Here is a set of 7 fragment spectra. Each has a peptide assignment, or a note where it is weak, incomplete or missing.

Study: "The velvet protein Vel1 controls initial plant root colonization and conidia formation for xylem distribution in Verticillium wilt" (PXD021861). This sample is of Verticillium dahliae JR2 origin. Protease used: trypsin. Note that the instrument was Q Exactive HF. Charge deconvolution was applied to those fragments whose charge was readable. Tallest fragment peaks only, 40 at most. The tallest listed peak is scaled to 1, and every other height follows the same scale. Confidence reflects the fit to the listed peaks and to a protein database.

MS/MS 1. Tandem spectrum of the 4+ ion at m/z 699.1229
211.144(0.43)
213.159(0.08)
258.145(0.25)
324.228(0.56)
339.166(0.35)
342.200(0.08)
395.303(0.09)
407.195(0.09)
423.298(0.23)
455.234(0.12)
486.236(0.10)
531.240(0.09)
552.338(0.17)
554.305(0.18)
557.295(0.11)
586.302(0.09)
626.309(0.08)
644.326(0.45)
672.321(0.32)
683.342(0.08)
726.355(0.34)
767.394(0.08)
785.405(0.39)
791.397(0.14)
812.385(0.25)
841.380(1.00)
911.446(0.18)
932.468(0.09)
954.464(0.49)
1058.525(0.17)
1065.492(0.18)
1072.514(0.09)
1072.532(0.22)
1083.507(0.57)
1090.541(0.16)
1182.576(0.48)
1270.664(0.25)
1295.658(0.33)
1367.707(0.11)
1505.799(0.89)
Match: unassigned
Neutral mass: 2792.462 Da

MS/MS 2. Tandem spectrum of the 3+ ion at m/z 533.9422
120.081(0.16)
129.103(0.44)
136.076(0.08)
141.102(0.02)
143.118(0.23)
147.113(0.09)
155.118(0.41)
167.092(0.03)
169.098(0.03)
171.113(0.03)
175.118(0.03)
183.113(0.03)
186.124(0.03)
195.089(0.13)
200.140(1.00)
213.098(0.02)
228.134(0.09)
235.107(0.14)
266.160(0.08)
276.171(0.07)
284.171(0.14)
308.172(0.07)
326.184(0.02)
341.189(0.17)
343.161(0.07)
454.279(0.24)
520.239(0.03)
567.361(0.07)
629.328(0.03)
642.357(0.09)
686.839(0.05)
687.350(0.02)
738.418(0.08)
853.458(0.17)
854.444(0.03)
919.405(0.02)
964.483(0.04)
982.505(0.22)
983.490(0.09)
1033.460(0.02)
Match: no peptide assigned
Neutral mass: 1598.805 Da

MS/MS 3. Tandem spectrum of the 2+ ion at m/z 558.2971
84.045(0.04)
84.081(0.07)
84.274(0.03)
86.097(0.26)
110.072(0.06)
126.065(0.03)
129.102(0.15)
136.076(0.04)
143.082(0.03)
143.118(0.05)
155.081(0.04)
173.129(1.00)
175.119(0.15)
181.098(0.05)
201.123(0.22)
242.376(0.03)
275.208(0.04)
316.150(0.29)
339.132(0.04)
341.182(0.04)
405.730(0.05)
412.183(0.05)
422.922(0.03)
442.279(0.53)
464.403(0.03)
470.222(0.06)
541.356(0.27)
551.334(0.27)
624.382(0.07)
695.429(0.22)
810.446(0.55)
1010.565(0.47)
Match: unassigned
Neutral mass: 1114.580 Da

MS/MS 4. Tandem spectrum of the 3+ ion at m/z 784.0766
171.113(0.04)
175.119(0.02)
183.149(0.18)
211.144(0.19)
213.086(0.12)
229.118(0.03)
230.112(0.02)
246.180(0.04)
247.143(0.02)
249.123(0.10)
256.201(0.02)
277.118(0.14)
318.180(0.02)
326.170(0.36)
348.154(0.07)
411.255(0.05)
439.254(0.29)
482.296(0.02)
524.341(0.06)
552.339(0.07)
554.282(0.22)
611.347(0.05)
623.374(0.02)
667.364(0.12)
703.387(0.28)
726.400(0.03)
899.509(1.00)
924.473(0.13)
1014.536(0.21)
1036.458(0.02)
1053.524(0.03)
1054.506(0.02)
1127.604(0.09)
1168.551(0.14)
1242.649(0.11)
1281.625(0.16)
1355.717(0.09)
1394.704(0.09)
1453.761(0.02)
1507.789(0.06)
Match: unknown
Neutral mass: 2349.208 Da

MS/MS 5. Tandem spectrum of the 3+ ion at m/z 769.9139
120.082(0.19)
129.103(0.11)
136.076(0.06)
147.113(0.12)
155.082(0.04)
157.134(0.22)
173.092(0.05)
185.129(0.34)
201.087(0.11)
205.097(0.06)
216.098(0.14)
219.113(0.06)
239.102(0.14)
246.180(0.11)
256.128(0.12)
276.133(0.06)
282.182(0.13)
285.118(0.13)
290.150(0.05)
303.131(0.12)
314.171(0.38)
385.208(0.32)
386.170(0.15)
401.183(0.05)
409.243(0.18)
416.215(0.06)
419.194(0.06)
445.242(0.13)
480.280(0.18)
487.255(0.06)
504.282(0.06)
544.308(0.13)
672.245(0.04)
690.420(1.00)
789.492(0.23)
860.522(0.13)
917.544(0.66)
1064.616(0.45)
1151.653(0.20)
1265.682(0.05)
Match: unidentified
Neutral mass: 2306.720 Da

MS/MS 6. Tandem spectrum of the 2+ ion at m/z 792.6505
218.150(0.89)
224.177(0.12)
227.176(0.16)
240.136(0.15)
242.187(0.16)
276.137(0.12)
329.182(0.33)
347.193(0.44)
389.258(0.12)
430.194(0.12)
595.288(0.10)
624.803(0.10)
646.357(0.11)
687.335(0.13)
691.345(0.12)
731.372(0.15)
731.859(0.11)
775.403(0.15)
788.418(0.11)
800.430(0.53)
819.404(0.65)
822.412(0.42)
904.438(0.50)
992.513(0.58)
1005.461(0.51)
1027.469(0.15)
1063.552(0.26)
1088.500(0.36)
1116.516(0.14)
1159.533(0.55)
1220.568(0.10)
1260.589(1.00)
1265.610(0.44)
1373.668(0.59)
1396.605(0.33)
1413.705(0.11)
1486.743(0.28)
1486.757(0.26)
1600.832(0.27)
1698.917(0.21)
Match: not identified
Neutral mass: 1583.286 Da

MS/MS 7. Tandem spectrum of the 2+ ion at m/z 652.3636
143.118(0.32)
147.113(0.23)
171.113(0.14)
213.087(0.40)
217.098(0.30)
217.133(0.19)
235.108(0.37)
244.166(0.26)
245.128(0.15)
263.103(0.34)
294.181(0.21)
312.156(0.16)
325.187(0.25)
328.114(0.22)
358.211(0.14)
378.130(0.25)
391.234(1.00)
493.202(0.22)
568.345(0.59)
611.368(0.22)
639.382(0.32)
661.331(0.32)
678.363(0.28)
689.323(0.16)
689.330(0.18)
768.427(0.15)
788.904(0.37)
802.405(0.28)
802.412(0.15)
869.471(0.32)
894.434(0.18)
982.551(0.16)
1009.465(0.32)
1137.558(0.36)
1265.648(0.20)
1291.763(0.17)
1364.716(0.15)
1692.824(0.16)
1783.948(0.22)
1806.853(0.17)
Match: unknown
Neutral mass: 1302.713 Da